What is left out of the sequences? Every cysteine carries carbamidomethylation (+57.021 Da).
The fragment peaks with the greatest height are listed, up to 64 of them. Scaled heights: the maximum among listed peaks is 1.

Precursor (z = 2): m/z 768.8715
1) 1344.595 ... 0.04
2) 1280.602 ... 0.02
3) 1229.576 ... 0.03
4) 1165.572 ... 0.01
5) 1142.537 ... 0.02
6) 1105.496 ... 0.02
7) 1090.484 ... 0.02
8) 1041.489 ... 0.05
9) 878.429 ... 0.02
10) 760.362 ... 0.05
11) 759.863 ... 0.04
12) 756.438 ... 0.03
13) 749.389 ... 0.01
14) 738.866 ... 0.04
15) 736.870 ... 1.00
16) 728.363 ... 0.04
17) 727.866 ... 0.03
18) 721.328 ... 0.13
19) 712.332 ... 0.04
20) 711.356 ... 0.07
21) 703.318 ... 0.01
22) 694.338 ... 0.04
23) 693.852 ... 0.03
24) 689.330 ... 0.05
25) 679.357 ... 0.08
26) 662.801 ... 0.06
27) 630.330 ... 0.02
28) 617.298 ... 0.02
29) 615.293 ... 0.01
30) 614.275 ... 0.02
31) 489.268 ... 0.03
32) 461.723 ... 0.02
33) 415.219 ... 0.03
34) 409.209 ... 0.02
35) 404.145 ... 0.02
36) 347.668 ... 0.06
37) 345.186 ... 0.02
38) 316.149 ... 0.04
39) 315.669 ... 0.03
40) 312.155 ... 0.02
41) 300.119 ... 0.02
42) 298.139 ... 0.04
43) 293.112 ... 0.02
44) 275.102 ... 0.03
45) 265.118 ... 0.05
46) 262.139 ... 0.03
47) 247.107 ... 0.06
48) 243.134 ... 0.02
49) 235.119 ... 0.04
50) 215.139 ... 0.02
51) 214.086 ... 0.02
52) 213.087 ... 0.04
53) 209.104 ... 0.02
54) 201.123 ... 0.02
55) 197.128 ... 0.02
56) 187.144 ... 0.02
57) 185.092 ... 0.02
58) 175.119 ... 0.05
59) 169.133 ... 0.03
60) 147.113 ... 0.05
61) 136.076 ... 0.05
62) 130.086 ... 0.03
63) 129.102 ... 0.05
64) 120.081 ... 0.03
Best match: DSIVAELDREM(+15.99)SR, probability 90%
Theoretical neutral mass: 1535.7250 Da
Precursor mass error: +2.3 ppm
Intensity explained: 51%
Bonds covered: 6 of 12
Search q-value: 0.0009
Organism: Homo sapiens
Measured neutral mass: 1535.728 Da
Matched peaks: y(1) 175.119, b(3)-H2O 298.139, b(3) 316.149, y(3)-CH4SO 345.186, b(4) 415.219, y(7)^2 461.723, b(6) 615.293, y(5)-CH4SO 630.330, y(12)-CH4SO^2 679.357, y(5) 694.338, y(12)^2 711.356, parent-CH4SO^2 736.870, parent-H2O^2 759.863, parent-NH3^2 760.362, y(9)-NH3 1105.496, b(12)-H2O 1344.595

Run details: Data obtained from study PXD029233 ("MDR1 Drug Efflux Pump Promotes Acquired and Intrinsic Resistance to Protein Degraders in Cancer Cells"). In terms of species, the sample is from Homo sapiens. Sample details: strain: SUM159; material: cancer cells; resistance: MZ1-resistant; extract: total proteome. Digestion enzyme: trypsin. The fragments were produced by HCD.